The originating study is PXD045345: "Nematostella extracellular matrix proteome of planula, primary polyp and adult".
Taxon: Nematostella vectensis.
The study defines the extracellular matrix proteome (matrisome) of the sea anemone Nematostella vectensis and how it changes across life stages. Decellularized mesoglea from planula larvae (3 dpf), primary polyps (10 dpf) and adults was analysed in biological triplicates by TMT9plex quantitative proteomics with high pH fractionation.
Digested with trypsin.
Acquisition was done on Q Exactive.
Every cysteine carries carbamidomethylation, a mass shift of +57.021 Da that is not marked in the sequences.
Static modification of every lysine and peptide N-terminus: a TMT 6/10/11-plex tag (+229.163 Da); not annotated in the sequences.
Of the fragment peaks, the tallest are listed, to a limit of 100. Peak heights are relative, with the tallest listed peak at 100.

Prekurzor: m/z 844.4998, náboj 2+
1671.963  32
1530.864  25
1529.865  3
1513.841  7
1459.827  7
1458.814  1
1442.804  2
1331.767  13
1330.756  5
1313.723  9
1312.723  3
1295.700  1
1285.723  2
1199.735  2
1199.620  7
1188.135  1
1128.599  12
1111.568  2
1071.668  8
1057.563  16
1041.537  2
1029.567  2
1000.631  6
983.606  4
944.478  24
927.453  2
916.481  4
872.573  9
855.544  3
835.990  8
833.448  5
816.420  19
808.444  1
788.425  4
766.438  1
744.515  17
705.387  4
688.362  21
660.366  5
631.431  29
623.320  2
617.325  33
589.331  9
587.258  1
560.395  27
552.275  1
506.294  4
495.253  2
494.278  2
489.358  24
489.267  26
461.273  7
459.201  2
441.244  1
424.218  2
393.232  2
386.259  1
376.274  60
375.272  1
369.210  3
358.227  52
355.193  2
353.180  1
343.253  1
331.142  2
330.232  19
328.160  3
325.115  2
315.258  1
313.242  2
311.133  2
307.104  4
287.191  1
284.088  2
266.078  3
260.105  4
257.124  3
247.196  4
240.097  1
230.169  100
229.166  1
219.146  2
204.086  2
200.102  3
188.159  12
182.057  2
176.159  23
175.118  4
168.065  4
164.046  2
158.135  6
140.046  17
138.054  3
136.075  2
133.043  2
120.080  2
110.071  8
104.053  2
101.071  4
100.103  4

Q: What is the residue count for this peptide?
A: Peptide length = 11 residues.

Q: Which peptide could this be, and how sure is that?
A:
- QMQAQQLAALK - very strong, 99%

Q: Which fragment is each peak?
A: 376.274 (y1); 489.358 (y2); 560.395 (y3); 631.431 (y4); 744.515 (y5); 872.573 (y6); 1000.631 (y7); 1071.668 (y8); 1199.735 (y9); 1330.756 (y10); 358.227 (b1); 489.267 (b2); 617.325 (b3); 688.362 (b4); 816.420 (b5); 944.478 (b6); 1057.563 (b7); 1128.599 (b8); 1312.723 (b10); 855.544 (y6-NH3); 983.606 (y7-NH3); 927.453 (b6-NH3); 1111.568 (b8-NH3); 1295.700 (b10-NH3); 330.232 (a1); 461.273 (a2); 589.331 (a3); 660.366 (a4); 788.425 (a5); 916.481 (a6); 1029.567 (a7); 835.990 (precursor-NH3^2); 200.102 (QA internal); 257.124 (QQ internal); 260.105 (MQ internal); 328.160 (QAQ internal); 331.142 (MQA internal); 441.244 (AQQL internal); 459.201 (MQAQ internal); 101.071 (immonium Q); 104.053 (immonium M); 230.169 (cleaved tag)

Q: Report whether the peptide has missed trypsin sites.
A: The peptide contains none.